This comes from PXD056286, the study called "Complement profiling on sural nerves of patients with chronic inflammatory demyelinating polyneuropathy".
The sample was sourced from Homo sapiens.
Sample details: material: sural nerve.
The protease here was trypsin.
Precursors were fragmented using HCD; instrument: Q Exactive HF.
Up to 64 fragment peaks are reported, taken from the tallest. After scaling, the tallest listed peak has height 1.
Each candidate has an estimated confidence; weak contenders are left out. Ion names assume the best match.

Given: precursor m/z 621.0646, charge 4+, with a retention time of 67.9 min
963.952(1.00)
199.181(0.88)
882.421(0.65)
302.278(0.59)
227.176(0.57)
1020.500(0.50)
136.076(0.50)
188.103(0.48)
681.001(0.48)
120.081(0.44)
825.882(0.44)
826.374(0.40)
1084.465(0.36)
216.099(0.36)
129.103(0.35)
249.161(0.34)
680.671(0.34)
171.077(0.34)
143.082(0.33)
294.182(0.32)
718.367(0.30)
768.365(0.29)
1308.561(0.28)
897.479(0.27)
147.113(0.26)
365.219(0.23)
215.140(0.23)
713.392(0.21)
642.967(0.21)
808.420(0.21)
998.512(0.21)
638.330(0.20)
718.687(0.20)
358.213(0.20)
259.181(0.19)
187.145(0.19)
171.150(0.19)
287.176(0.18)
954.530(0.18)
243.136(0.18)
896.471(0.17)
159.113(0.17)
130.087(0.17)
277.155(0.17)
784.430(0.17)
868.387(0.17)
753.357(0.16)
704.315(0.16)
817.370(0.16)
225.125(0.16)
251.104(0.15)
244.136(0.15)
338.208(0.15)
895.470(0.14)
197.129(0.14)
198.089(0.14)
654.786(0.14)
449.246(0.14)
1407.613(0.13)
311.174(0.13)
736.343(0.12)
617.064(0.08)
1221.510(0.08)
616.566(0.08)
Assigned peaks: 147.113 [y1], 294.182 [y2], 365.219 [y3], 638.330 [y5], 753.357 [y6], 868.387 [y7], 1084.465 [y9], 1221.510 [y10], 1308.561 [y11], 654.786 [y11(2+)], 1407.613 [y12], 704.315 [y12(2+)], 768.365 [y13(2+)], 825.882 [y14(2+)], 882.421 [y15(2+)], 963.952 [y16(2+)], 642.967 [y16(3+)], 1020.500 [y17(2+)], 680.671 [y17(3+)], 718.367 [y18(3+)], 216.099 [b2], 129.103 [y1-H2O], 130.087 [y1-NH3], 277.155 [y2-NH3], 736.343 [y6-NH3], 817.370 [y14-NH3(2+)], 198.089 [b2-H2O], 311.174 [b3-H2O], 188.103 [a2], 616.566 [precursor-H2O(4+)], 187.145 [int(TL-CO)], 197.129 [int(TL-H2O)], 199.181 [int(LI-CO)], 215.140 [int(TL)], 227.176 [int(LI)], 120.081 [immonium F], 136.076 [immonium Y], 681.001 [y17(3+) isotope]
Putative peptide: NTLIIYLDKVSHSEDDC(+57.02)LAFK
How sure: 0.99
Other contenders: nothing close
Modifications: carbamidomethylation on C17; Matched intensity: 67%; From protein: Complement C3 (C3, P01024); Protein positions: 1442-1462; Observed mass: 2480.229 Da; Order not shown by the fragments: N1-T2, S13-E14, C17-L18